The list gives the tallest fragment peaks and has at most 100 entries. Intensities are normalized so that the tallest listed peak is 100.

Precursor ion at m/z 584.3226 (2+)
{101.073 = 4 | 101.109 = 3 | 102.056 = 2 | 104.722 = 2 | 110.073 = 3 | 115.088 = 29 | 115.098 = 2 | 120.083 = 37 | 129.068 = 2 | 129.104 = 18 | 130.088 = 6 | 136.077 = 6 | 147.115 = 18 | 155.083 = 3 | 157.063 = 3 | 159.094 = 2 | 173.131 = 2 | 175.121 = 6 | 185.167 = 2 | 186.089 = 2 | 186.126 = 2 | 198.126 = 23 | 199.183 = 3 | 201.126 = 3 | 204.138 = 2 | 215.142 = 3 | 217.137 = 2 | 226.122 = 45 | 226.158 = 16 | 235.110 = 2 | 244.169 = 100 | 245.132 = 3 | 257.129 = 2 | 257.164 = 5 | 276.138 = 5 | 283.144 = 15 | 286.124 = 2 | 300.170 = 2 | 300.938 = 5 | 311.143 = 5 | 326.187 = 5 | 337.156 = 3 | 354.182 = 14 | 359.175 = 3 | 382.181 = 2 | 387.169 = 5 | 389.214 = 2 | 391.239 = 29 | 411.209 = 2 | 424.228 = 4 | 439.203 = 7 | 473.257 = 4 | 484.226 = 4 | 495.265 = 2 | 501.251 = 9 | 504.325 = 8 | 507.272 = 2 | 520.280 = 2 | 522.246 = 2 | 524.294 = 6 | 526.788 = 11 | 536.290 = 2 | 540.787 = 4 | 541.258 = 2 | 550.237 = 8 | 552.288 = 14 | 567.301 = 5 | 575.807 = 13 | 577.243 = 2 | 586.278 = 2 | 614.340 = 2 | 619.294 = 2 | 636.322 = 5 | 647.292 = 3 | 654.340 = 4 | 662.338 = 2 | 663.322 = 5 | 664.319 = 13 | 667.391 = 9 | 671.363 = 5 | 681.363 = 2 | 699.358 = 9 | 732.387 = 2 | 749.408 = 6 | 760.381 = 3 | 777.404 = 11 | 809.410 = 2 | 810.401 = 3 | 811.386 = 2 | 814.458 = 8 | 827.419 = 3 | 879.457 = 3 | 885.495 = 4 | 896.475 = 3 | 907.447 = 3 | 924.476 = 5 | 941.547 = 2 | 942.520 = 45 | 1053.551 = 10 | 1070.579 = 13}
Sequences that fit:
- PQGAFYLFPK | 0.99
Molecular formula: C59H82N12O13
Calculated mass: 1166.6124 Da
Precursor mass error: +15.6 ppm
Intensity explained: 73%
Cleavages seen: 9 of 9
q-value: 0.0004
Precursor neutral mass: 1166.631 Da
Fragment ions: 101.073 = immonium Q | 101.109 = immonium K | 120.083 = immonium F | 129.068 = int GA | 129.104 = y1-H2O | 130.088 = y1-NH3 | 136.077 = immonium Y | 147.115 = y1 | 186.089 = int QG | 198.126 = a2 | 217.137 = int FP-CO | 226.122 = b2 | 226.158 = y2-H2O | 244.169 = y2 | 245.132 = int FP | 257.129 = int QGA | 276.138 = int GAF | 283.144 = b3 | 311.143 = int FY | 326.187 = a4 | 337.156 = b4-NH3 | 354.182 = b4 | 382.181 = int AFY | 391.239 = y3 | 424.228 = int FYL | 439.203 = int GAFY | 473.257 = a5 | 484.226 = b5-NH3 | 495.265 = int AFYL | 501.251 = b5 | 504.325 = y4 | 575.807 = prec-NH3++ | 636.322 = a6 | 647.292 = b6-NH3 | 664.319 = b6 | 667.391 = y5 | 749.408 = a7 | 760.381 = b7-NH3 | 777.404 = b7 | 814.458 = y6 | 885.495 = y7 | 896.475 = a8 | 907.447 = b8-NH3 | 924.476 = b8 | 942.520 = y8 | 1053.551 = y9-NH3 | 1070.579 = y9

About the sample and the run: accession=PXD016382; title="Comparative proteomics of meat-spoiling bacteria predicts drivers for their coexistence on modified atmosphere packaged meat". Conditions of this sample: material: bacterial cells; medium: meat simulation medium; time: exponential growth phase. Enzyme: trypsin. MS instrument: Q Exactive HF-X | fragmentation: HCD.